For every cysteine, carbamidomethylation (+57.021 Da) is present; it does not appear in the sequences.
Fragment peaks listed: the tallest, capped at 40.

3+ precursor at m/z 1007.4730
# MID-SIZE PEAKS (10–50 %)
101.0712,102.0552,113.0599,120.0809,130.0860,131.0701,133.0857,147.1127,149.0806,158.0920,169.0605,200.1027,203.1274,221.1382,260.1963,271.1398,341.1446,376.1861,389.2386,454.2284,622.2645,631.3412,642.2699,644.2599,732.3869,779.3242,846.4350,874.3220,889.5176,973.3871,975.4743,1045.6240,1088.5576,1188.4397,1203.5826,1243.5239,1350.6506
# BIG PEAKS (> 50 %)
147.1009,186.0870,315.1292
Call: NAEPTECEEQVAQALFDLENTNQELK
Conf.: 90%
Error: +8.4 ppm
Intensity explained: 60%
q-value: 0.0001
Order taken from the database: N1-A2, P4-E6, C7-Q10, V11-L15, N22-Q23
Interpreted peaks:
  101.0712 immonium Q
  102.0552 immonium E
  120.0809 immonium F
  130.0860 y1-NH3
  147.1127 y1
  158.0920 a2
  169.0605 b2-NH3
  186.0870 b2
  200.1027 internal AQ
  260.1963 y2
  271.1398 internal AQA
  315.1292 b3
  376.1861 internal LFD
  389.2386 y3
  631.3412 y5
  642.2699 b6
  732.3869 y6
  846.4350 y7
  975.4743 y8
  1088.5576 y9
  1188.4397 b10
  1203.5826 y10
  1350.6506 y11

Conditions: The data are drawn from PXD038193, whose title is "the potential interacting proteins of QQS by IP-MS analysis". The sample was taken from Arabidopsis thaliana. Sample conditions: material: anthers; time: flower stage 12-15; genotype: QQS overexpression (35S:QQS-GFP); extract: anti-GFP immunoprecipitation. Proteolytic enzyme: trypsin. Precursors were fragmented using HCD; instrument: LTQ.